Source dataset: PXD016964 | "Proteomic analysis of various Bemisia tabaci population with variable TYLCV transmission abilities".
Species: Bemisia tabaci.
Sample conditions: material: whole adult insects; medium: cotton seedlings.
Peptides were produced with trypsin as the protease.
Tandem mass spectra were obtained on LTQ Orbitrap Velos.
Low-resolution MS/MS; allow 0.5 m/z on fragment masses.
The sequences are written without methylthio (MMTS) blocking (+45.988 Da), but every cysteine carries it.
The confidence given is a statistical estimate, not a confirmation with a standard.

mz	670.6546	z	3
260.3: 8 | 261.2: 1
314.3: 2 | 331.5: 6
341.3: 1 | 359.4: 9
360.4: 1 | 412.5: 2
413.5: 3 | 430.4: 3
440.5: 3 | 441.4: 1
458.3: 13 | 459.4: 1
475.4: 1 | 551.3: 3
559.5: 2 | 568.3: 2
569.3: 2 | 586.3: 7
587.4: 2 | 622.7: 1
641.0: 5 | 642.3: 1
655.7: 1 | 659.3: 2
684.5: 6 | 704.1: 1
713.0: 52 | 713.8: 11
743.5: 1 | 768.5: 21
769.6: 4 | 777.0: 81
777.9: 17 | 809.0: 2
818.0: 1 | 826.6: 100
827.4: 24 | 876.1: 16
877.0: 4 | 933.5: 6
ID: SGDVVQGSYSLTEPDGSRR (0.99)
Mods: none; Elemental formula: C82H132N26O33; Monoisotopic mass: 2008.9450 Da; Explained intensity: 74%; Bond coverage: 8 of 18; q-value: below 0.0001; Taxon: Bemisia tabaci; Neutral mass: 2008.942 Da; Residues whose order the peaks leave open: S1-G2, Y9-S17
Labelled peaks:
m/z 826.6: y15^2
m/z 777.0: y14^2
m/z 713.0: y13^2
m/z 876.1: y16^2
m/z 458.3: b5
m/z 359.4: b4
m/z 260.3: b3
m/z 586.3: b6
m/z 684.5: y12^2
m/z 933.5: y17^2
m/z 331.5: y2
m/z 641.0: y11^2
m/z 430.4: a5
m/z 440.5: b5-H2O
m/z 587.4: b6 iso1
m/z 459.4: b5 iso1
m/z 360.4: b4 iso1